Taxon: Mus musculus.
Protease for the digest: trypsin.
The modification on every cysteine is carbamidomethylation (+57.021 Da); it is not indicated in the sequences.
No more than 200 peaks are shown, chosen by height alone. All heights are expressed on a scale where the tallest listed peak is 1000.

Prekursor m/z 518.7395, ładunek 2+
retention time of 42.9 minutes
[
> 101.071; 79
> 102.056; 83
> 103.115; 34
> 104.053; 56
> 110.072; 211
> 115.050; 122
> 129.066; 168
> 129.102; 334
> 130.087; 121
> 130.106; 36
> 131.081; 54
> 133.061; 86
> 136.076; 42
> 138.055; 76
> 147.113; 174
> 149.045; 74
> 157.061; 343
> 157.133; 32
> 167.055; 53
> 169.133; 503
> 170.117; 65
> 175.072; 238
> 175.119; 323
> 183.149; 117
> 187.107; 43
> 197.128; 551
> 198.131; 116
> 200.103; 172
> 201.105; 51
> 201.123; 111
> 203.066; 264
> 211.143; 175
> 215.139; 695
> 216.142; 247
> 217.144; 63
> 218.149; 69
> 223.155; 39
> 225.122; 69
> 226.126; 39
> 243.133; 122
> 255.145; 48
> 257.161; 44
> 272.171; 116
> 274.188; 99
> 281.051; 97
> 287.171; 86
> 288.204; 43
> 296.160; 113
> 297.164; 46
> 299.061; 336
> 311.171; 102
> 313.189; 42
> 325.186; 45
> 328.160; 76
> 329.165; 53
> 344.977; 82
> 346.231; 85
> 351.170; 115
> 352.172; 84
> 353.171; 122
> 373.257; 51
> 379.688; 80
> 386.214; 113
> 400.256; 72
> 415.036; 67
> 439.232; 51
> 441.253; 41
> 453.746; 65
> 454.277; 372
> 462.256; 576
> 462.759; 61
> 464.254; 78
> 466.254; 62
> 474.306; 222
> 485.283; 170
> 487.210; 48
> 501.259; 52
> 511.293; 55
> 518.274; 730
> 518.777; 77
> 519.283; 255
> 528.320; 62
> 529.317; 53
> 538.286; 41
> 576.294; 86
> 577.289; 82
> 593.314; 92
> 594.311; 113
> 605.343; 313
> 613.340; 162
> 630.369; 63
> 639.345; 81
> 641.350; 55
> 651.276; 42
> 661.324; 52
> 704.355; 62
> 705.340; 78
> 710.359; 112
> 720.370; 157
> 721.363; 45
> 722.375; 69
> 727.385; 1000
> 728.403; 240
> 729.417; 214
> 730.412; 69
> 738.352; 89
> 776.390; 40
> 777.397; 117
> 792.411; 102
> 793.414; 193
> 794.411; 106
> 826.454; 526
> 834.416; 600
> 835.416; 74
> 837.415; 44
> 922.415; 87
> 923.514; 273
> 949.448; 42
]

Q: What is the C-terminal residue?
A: Arginine (R).

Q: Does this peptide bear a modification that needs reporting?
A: Negative.

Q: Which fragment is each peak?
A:
y1 +R 175.119
y2 +V 274.188
y3 +V 373.257
y4 +T 474.306
y5 +M 605.343
y6 +D 720.370
y7 +G 777.397
y8 +G 834.416
y9 +D 949.448
b2 +SD 203.066
y2-NH3 257.161
a2 175.072
Imm-M 104.053
y8 M+1 835.416

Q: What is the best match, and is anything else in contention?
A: SDGGDMTVVR 99%

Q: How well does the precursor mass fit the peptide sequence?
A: m/z calculated: 518.7400. Resulting error: -1.0 ppm.

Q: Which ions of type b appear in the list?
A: b2.

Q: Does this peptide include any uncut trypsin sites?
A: No missed cleavages.